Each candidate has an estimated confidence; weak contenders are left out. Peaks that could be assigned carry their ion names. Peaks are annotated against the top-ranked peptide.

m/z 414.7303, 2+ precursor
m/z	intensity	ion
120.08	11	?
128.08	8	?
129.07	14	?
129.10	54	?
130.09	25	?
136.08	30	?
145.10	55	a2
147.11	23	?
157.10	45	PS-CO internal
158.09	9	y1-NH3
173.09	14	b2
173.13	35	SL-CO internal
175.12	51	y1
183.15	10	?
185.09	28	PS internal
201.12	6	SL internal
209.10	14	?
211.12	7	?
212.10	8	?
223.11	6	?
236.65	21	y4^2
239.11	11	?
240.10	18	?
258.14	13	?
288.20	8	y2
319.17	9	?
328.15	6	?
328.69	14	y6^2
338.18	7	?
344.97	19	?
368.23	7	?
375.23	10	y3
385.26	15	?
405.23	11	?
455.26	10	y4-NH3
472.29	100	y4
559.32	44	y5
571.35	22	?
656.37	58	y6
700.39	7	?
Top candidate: TAPSPSLR [high]
Formula: C35H61N11O12
Bonds covered: 6 of 7
Taxon: Mus musculus
Measured neutral mass: 827.446 Da
Order taken from the database: T1-A2

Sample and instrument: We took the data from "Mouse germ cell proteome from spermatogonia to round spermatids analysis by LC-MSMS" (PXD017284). Derived from Mus musculus. Cleavage enzyme: trypsin. Note that the data were acquired on Q Exactive HF with HCD fragmentation.